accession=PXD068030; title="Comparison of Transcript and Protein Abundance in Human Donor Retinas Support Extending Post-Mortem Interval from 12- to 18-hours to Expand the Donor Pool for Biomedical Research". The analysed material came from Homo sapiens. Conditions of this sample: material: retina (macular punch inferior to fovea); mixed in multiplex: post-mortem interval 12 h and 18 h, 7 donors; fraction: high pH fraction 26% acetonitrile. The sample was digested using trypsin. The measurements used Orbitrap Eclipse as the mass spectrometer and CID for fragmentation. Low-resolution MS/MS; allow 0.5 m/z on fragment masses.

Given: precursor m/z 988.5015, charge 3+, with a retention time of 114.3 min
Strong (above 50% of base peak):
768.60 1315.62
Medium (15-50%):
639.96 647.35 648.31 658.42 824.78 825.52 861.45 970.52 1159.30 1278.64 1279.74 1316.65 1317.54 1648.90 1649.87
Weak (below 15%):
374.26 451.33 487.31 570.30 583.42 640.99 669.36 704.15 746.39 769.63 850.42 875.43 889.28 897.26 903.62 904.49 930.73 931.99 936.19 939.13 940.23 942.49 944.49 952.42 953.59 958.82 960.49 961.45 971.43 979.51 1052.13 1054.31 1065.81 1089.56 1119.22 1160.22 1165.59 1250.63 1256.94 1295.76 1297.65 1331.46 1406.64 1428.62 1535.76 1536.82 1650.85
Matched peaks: 374.26 (y_3) | 487.31 (y_4) | 647.35 (y_5) | 746.39 (y_6) | 861.45 (y_7) | 1089.56 (y_9) | 1315.62 (y_11) | 658.42 (y_11++) | 1428.62 (y_12) | 850.42 (b_5) | 979.51 (b_6) | 1165.59 (b_7) | 583.42 (b_7++) | 1278.64 (b_8) | 639.96 (b_8++) | 1406.64 (b_9) | 1535.76 (b_10) | 768.60 (b_10++) | 1648.90 (b_11) | 824.78 (b_11++) | 1052.13 (b_15++) | 1159.30 (b_17++) | 1295.76 (b_19++) | 1331.46 (b_20++) | 1297.65 (y_11-H2O) | 1250.63 (a_8) | 648.31 (y_5 13C) | 1279.74 (b_8 13C) | 1316.65 (y_11 13C) | 1536.82 (b_10 13C) | 1649.87 (b_11 13C)
ID: [TMTpro]-VDLSMEWIQELPEDLDVC[Carbamidomethyl]IAQR (confident)
Molecular formula: C123[13C]7H208N30[15N]2O42S2 | Precursor error: +2.9 ppm | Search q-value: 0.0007 | Species: Homo sapiens | Neutral mass: 2962.483 Da | Order not shown by the fragments: V1-M5, P12-E13, D14-L15, Q21-R22